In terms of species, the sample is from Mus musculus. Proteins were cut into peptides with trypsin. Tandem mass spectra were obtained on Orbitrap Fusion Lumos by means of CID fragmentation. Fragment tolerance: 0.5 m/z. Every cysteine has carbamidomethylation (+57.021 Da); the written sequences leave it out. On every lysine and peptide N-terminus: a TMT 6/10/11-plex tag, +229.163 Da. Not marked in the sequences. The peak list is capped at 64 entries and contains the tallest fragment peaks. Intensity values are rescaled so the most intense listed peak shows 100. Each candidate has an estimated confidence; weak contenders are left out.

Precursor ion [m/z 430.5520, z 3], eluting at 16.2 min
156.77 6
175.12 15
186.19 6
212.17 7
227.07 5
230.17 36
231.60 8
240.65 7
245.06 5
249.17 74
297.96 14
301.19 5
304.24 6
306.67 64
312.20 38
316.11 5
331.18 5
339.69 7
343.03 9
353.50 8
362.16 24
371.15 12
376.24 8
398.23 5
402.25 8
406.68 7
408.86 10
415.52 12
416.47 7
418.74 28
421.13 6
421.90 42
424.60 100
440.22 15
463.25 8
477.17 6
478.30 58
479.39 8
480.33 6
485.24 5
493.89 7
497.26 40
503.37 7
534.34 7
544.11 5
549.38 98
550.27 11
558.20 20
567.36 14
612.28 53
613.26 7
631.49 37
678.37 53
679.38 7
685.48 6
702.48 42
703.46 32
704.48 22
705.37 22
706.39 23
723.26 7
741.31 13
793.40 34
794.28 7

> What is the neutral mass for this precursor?
First m/z − 1.00728, then × 3: 1288.634 Da.

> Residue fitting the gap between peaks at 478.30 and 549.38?
Gap 71.08: alanine (A), residue mass 71.04.

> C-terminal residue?
Arginine, R.

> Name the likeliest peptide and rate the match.
TFAEDGQHR
Estimated probability: 0.99

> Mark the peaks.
{"175.12": "y1", "312.20": "y2", "440.22": "y3", "497.26": "y4", "249.17": "y4(2+)", "612.28": "y5", "306.67": "y5(2+)", "741.31": "y6", "371.15": "y6(2+)", "406.68": "y7(2+)", "331.18": "b1", "478.30": "b2", "549.38": "b3", "678.37": "b4", "339.69": "b4(2+)", "793.40": "b5", "558.20": "b8(2+)", "362.16": "y6-H2O(2+)", "424.60": "prec-H2O(3+)", "479.39": "b2 iso1", "550.27": "b3 iso1", "613.26": "y5 iso1", "679.38": "b4 iso1", "794.28": "b5 iso1"}

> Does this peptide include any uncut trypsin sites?
There are none.

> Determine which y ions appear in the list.
y1, y2, y3, y4, y5, y6 and y7.